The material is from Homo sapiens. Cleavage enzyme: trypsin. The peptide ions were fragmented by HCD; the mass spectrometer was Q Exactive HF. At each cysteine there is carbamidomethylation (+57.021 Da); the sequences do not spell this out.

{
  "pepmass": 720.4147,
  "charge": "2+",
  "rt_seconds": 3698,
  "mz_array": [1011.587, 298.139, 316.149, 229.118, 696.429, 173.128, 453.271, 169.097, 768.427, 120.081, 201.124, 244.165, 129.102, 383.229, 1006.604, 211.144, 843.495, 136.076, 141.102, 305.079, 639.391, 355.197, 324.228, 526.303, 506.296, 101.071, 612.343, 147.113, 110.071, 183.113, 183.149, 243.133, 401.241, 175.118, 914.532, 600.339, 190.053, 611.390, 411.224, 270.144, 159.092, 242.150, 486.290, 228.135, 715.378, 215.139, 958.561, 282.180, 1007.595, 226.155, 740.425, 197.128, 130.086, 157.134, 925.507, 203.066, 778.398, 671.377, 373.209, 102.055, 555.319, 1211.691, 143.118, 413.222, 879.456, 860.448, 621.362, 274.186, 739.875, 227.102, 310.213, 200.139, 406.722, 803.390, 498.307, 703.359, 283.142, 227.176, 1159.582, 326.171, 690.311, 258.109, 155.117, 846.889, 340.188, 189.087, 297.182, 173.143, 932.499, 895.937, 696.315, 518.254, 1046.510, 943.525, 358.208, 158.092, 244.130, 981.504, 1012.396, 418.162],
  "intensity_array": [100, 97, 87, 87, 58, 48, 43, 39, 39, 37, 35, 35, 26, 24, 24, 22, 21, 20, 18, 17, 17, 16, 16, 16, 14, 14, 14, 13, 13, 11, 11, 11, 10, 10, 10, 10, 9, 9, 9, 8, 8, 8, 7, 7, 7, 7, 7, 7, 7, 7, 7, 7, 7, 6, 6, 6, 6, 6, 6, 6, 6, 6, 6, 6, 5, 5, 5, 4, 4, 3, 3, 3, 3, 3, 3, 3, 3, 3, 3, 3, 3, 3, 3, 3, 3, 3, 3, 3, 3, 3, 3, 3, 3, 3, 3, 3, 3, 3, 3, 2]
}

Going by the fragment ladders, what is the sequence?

The 2+ precursor at m/z 720.4147 corresponds to a neutral mass of 1438.815 Da.

y-ion series, C-terminus onward, starting at 19.018 (water plus a proton):
y1 147.113: +128.095 = K
y2 244.165: +97.052 = P
y3 373.209: +129.044 = E
y4 486.290: +113.081 = L/I
y6 696.429: +210.139 = a mass that would fit L/I + P
y7 843.495: +147.066 = F
y8 914.532: +71.037 = A
y9 1011.587: +97.055 = P
y11 1211.691: +200.104 = a mass that would fit L/I + S, or T + V
Delta (MH+ - last y): 228.13 = an open gap

The b-ion series, read from the N-terminus, with a start of 1.007 (one proton):
b2 229.118: +228.111 = a mass that would fit D + L/I, or E + V, or M + P
b3 316.149: +87.031 = S

Given the precursor mass, the b ion at 316.149 and the y ion at 1011.587 break bonds that are 113.09 apart: L/I

That gives <gap 228.111>SLPAF<gap 210.139>LEPK; these steps do not settle the rest. L stands for leucine or isoleucine, which have the same mass.

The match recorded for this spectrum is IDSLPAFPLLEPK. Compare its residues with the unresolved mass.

Gap 228.111 -> ID (228.111)
Gap 210.139 -> PL (210.137)
The whole peptide comes to 1438.807 Da, against 1438.815 measured.

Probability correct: 99%
Peak assignments: 1011.587 y9 | 298.139 b3-H2O | 316.149 b3 | 229.118 b2 | 696.429 y6 | 453.271 int PLLE | 169.097 int PA | 120.081 immonium F | 201.124 a2 | 244.165 y2 | 129.102 y1-H2O | 211.144 int LP | 843.495 y7 | 141.102 int PA-CO | 355.197 y3-H2O | 324.228 int PLL | 526.303 int PAFPL | 506.296 y9++ | 147.113 y1 | 183.149 int LP-CO | 243.133 int LE | 914.532 y8 | 411.224 b4-H2O | 486.290 y4 | 215.139 int LE-CO | 282.180 int LPA | 226.155 y2-H2O | 130.086 y1-NH3 | 203.066 int DS | 373.209 y3 | 102.055 immonium E | 1211.691 y11 | 227.102 int EP | 227.176 int LL | 340.188 int LEP